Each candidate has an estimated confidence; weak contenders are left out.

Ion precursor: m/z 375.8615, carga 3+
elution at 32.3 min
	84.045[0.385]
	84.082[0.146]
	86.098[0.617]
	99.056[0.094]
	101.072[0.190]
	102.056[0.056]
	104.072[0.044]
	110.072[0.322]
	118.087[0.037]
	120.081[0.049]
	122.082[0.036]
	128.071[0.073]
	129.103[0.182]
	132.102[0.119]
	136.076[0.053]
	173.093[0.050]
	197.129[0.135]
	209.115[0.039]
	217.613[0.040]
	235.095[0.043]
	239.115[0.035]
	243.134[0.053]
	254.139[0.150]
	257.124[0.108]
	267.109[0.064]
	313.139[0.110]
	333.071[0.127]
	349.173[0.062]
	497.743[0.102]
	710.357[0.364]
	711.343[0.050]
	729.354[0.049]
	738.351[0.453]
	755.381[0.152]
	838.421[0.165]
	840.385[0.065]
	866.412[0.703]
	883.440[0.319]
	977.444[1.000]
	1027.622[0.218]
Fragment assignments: E-H2O immonium 84.045; L/I immonium 86.098; Q immonium 101.072; E immonium 102.056; H immonium 110.072; y1 132.102; a2 239.115; y2-NH3 243.134; internal QQ 257.124; b2 267.109; b5++ 313.139; b8++ 497.743; a6 710.357; b6 738.351; a7 838.421; b7 866.412; b8-NH3 977.444
Peptide: HEDRSIQQI (0.99)
Theoretical neutral mass: 1124.5574 Da | Error: +4.6 ppm | Protein: Inhibitor of nuclear factor kappa-B kinase subunit epsilon (IKBKE, Q14164) | Protein's organism: Homo sapiens | Order not shown by the fragments: H1-E2, D3-S5

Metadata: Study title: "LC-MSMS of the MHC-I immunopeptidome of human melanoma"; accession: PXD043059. Sample: Homo sapiens. Recorded for this sample: extract: MHC class I immunoprecipitated peptides. The experiment did not involve protease digestion of the sample. Instrument = orbitrap.